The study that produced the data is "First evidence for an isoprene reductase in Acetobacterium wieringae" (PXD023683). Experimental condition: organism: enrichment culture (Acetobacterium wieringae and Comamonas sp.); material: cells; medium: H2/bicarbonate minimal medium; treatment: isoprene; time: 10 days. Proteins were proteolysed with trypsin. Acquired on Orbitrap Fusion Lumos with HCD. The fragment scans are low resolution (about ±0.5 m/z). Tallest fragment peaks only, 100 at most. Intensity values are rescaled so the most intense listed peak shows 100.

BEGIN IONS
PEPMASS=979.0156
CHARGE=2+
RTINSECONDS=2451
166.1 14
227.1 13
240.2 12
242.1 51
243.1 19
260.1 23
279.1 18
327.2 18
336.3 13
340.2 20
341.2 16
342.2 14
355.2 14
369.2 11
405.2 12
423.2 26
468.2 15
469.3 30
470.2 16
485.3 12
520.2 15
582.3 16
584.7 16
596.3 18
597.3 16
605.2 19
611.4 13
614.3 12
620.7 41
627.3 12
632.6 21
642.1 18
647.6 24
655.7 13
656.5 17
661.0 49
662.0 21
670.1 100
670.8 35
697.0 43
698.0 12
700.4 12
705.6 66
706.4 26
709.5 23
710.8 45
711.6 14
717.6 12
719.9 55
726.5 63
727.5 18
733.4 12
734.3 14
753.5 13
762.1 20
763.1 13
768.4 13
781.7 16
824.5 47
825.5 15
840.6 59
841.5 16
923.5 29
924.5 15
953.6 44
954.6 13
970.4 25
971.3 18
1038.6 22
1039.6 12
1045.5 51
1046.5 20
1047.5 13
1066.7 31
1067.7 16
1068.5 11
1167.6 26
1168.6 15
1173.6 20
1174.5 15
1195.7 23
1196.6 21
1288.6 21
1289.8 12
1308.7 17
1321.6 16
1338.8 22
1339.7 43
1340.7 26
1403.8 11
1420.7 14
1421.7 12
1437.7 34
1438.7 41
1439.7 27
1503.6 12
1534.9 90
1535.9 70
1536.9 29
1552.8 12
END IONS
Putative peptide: QMYPELELINPANGLVR - secure, 99%
PTMs: none
Elemental formula: C87H141N23O26S
Calculated monoisotopic mass: 1956.0139 Da
Error: +1.4 ppm
Share of listed intensity explained: 30%
Cleavages seen: 9 of 16
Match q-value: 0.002
Precursor neutral mass: 1956.017 Da
Residues the ladder does not order: Q1-M2, P11-R17
Labelled peaks: 726.5 [y7], 840.6 [y8], 953.6 [y9], 1066.7 [y10], 1195.7 [y11], 1308.7 [y12], 1437.7 [y13], 1534.9 [y14], 260.1 [b2], 423.2 [b3], 520.2 [b4], 611.4 [y6-H2O], 709.5 [y7-NH3], 242.1 [b2-H2O], 405.2 [b3-H2O], 1552.8 [b14-H2O], 970.4 [prec-H2O²⁺], 727.5 [y7 iso1], 841.5 [y8 iso1], 954.6 [y9 iso1], 1067.7 [y10 iso1], 1196.6 [y11 iso1], 1535.9 [y14 iso1]